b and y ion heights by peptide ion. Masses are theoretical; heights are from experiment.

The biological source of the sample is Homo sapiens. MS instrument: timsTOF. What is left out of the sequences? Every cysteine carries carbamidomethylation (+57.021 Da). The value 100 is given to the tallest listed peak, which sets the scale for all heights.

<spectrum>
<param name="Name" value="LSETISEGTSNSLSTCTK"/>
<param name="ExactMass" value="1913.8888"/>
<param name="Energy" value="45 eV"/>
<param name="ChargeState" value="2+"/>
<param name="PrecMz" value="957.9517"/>
<mz>544.298 910.430 709.355 431.214 1371.606 796.387 596.271 631.330 408.191 1155.531 997.462 1284.574</mz>
<i>100 76 64 62 62 49 40 37 36 33 25 9</i>
<ann>"b5" "y8" "y6" "b4" "y13" "y7" "y5" "b6" "y3" "y11" "y9" "y12"</ann>
</spectrum>

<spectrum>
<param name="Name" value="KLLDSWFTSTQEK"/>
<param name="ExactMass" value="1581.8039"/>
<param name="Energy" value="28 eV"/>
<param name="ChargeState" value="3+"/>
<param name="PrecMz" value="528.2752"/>
<mz>557.329 693.341 840.410 592.294 743.409 890.477 470.297 505.262</mz>
<i>100 86 57 45 30 28 25 19</i>
<ann>"b5" "y6" "y7" "y5" "b6" "b7" "b4" "y4"</ann>
</spectrum>

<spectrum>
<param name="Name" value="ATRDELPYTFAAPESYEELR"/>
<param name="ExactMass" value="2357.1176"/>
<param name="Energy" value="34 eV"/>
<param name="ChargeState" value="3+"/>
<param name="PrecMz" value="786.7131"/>
<mz>524.259 546.288 511.743 633.312 796.384 668.830 1022.479 547.262 597.793 946.463 1093.516 288.203 582.780 1265.616 392.203 1047.510 1164.553 783.400 1311.622 925.426 709.352 686.347 1093.524 1336.653 417.246</mz>
<i>100 95 93 82 78 72 67 65 55 53 51 43 42 41 40 38 35 30 30 28 23 23 14 12 11</i>
<ann>"b9(2+)" "y4" "y8(2+)" "b11(2+)" "y6" "b12(2+)" "y8" "y9(2+)" "b10(2+)" "b8" "y9" "y2" "y10(2+)" "b11" "b7(2+)" "b9" "y10" "b7" "y11" "y7" "y5" "b6" "y18(2+)" "b12" "y3"</ann>
</spectrum>

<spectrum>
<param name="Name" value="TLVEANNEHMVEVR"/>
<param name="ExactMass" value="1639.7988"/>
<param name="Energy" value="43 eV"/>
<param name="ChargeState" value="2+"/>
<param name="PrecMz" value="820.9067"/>
<mz>770.398 899.440 502.298 633.339 742.373 1013.483 628.330 274.187 1008.474</mz>
<i>100 62 44 44 37 34 31 30 19</i>
<ann>"y6" "y7" "y4" "y5" "b7" "y8" "b6" "y2" "b9"</ann>
</spectrum>